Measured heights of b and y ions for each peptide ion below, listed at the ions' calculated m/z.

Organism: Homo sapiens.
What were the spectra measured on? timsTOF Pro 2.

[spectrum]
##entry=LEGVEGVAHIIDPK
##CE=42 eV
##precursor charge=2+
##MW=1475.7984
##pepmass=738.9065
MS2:
    243.1339 42 "b2"
    244.1656 53 "y2"
    300.1554 61 "b3"
    359.1925 23 "y3"
    399.2238 32 "b4"
    472.2766 36 "y4"
    528.2664 16 "b5"
    585.2878 23 "b6"
    585.3607 23 "y5"
    684.3563 23 "b7"
    722.4196 48 "y6"
    755.3934 12 "b8"
    793.4567 89 "y7"
    892.4523 59 "b9"
    892.5251 20 "y8"
    949.5466 48 "y9"
    1005.5364 40 "b10"
    1078.5891 25 "y10"
    1118.6205 44 "b11"
    1177.6576 17 "y11"
    1233.6473 100 "b12"
    1234.6790 22 "y12"
    1363.7216 13 "y13"

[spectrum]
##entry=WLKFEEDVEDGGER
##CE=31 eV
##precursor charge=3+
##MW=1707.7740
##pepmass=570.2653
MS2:
    304.1616 48 "y2"
    381.1748 52 "y7++"
    418.2045 61 "y4"
    533.2314 100 "y5"
    575.3340 38 "b4"
    662.2740 85 "y6"
    704.3766 38 "b5"
    705.3126 86 "y12++"
    761.3424 52 "y7"
    761.8546 61 "y13++"
    833.4192 30 "b6"
    876.3694 49 "y8"
    948.4462 65 "b7"
    1047.5145 18 "b8"
    1176.5571 37 "b9"
    1281.5229 14 "y11"

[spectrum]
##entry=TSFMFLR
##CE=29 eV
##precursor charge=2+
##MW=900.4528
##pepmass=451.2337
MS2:
    288.2030 55 "y2"
    435.2714 48 "y3"
    566.3119 90 "y4"
    713.3803 95 "y5"
    800.4124 100 "y6"

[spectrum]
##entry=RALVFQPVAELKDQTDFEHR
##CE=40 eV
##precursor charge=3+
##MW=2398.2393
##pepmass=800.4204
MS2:
    312.1779 12 "y2"
    406.7425 49 "b7++"
    440.2980 37 "b4"
    456.2767 46 "b8++"
    491.7953 40 "b9++"
    556.3166 37 "b10++"
    587.3664 34 "b5"
    588.2756 37 "y9++"
    588.2889 38 "y4"
    644.8177 45 "y10++"
    703.3158 32 "y5"
    709.3389 100 "y11++"
    715.4250 38 "b6"
    734.4196 55 "b13++"
    798.4489 53 "b14++"
    804.3635 31 "y6"
    842.9181 26 "y14++"
    906.4861 47 "b16++"
    911.5461 42 "b8"
    932.4221 36 "y7"
    982.5833 35 "b9"
    1047.4490 36 "y8"
    1086.5579 51 "y18++"
    1111.6259 16 "b10"
    1175.5439 17 "y9"
    1224.7100 37 "b11"
    1288.6281 21 "y10"

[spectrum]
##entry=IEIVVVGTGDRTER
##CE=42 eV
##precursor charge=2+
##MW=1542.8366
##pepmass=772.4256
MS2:
    243.1339 65 "b2"
    356.2180 51 "b3"
    455.2864 58 "b4"
    554.3548 46 "b5"
    561.3104 29 "y4"
    653.4232 54 "b6"
    834.4064 57 "y7"
    891.4279 100 "y8"
    990.4963 58 "y9"
    1089.5647 46 "y10"
    1369.7322 26 "b13"